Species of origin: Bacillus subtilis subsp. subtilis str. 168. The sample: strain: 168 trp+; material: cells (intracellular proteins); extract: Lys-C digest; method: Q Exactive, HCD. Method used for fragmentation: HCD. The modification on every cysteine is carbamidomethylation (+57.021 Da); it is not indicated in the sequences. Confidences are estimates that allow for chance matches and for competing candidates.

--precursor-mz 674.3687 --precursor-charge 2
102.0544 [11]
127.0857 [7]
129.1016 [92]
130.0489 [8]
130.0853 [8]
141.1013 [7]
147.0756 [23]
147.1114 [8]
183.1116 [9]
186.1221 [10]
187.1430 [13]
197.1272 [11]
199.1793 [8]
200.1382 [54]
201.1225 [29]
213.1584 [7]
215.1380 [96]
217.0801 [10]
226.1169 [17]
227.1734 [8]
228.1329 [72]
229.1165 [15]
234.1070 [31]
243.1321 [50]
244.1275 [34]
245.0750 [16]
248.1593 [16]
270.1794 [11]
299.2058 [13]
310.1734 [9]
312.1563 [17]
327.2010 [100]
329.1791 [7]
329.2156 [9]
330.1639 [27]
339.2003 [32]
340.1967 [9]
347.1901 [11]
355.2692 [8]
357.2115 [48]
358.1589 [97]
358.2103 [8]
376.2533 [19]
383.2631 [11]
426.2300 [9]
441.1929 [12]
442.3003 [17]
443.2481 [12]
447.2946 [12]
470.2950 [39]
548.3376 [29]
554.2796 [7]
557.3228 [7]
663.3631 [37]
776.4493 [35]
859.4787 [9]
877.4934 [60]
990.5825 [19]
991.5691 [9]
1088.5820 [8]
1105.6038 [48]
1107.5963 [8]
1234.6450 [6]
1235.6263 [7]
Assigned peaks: {"102.0544": "imm E", "129.1016": "y1-18", "130.0853": "y1-17", "147.1114": "y1", "215.1380": "a2", "243.1321": "b2", "248.1593": "y2", "330.1639": "a3", "358.1589": "b3", "376.2533": "y3", "443.2481": "internal-DLTL", "447.2946": "y4", "548.3376": "y5", "554.2796": "b5-18", "663.3631": "y6", "776.4493": "y7", "859.4787": "y8-18", "877.4934": "y8", "990.5825": "y9", "1088.5820": "y10-17", "1105.6038": "y10", "1234.6450": "y11"}
Suggested sequence: LEDLTLDTAKTK - near certain, 99%
Mods: none | Calculated mass: 1346.7293 Da | Precursor mass error: -4.8 ppm | Intensity explained: 47% | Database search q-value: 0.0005 | Protein: Large ribosomal subunit protein uL4 (rplD, P42921) | Protein positions: 126-137 | Taxon: Bacillus subtilis | Peptide ends: one end was not made by the enzyme